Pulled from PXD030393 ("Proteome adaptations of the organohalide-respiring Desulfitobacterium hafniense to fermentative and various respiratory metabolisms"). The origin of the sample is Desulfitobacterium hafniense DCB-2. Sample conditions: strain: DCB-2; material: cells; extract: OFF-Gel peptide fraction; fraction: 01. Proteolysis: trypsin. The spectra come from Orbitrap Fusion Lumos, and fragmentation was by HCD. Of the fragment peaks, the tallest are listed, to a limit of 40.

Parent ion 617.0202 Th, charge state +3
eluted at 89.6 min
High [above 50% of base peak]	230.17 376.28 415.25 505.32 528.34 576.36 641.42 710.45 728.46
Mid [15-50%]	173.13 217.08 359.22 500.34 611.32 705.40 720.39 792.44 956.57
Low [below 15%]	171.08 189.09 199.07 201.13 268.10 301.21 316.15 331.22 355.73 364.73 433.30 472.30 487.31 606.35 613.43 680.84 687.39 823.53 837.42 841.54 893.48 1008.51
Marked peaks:
* 376.28 = y1
* 505.32 = y2
* 576.36 = y3
* 705.40 = y4
* 792.44 = y5
* 893.48 = y6
* 1008.51 = y7
* 301.21 = b1
* 415.25 = b2
* 528.34 = b3
* 641.42 = b4
* 728.46 = b5
* 841.54 = b6
* 956.57 = b7
* 487.31 = y2-H2O
* 687.39 = y4-H2O
* 710.45 = b5-H2O
* 823.53 = b6-H2O
* 500.34 = a3
* 613.43 = a4
* 171.08 = internal TS-H2O
* 173.13 = internal LS-CO
* 189.09 = internal TS
* 199.07 = internal DT-H2O
* 201.13 = internal LS
* 217.08 = internal DT
* 316.15 = internal SID
* 230.17 = whole tag
ID: (+229.16)-ANILSIDTSEAEK(+229.16) - very strong, 99%
Explained intensity: 86% | Protein match: Aldehyde oxidase and xanthine dehydrogenase molybdopterin binding (Dhaf_3146, B8G1B6) | Residues: 220-232 | Protein's organism: Desulfitobacterium hafniense | Termini: one end was not made by the enzyme